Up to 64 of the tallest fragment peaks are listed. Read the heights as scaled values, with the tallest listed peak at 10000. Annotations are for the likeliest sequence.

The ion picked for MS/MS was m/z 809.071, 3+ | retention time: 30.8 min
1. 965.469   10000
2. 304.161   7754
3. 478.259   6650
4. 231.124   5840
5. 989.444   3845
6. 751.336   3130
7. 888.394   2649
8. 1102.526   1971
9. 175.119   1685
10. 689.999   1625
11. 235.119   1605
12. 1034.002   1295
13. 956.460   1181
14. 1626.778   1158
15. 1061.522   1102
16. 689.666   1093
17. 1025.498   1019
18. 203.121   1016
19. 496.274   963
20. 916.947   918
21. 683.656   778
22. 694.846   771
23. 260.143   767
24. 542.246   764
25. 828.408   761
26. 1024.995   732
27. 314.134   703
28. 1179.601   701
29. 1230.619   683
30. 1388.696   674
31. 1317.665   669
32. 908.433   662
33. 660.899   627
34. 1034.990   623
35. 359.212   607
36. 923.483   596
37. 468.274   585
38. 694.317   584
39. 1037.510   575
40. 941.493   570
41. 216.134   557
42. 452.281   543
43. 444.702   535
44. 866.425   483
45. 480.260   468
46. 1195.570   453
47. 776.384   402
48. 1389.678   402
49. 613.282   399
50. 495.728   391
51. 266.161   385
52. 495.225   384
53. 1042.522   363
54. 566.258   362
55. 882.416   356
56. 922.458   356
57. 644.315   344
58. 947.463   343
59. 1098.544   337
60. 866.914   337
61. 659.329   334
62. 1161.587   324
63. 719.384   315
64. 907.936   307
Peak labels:
m/z 175.119: y1
m/z 304.161: y2
m/z 566.258: y4
m/z 694.317: y5
m/z 751.336: y6
m/z 888.394: y7
m/z 444.702: y7 2+
m/z 989.444: y8
m/z 495.225: y8 2+
m/z 1102.526: y9
m/z 1230.619: y10
m/z 1317.665: y11
m/z 659.329: y11 2+
m/z 1388.696: y12
m/z 694.846: y12 2+
m/z 866.425: y15 2+
m/z 916.947: y16 2+
m/z 965.469: y17 2+
m/z 1034.002: y18 2+
m/z 689.666: y18 3+
m/z 359.212: b3
m/z 496.274: b4
m/z 1037.510: b9
m/z 1195.570: b11
m/z 1061.522: b19 2+
m/z 907.936: y16-H2O 2+
m/z 908.433: y16-NH3 2+
m/z 956.460: y17-H2O 2+
m/z 1024.995: y18-H2O 2+
m/z 1025.498: y18-NH3 2+
m/z 478.259: b4-H2O
m/z 203.121: a2
m/z 468.274: a4
m/z 216.134: int SK
m/z 235.119: int HP
m/z 260.143: int MK
m/z 266.161: int KH
m/z 314.134: int PTD
m/z 542.246: int PTDLD
m/z 613.282: int PTDLDA
m/z 495.728: y8 2+ iso1
m/z 689.999: y18 3+ iso1
Potential peptides:
* VMKHPTDLDASKITHGQFDER (very high)
Molecular formula: C104H165N31O34S | Explained intensity: 79% | Residues the ladder does not order: V1-K3, D7-D9, F18-D19

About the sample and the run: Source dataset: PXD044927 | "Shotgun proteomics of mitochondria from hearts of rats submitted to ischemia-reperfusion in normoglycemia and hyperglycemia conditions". The sample comes from Rattus norvegicus. Experimental condition: material: cardiac mitochondria; treatment: ex vivo ischemia-reperfusion; medium: hyperglycemic Krebs-Henseleit buffer. Peptides were produced with trypsin as the protease. Recorded on Q Exactive HF.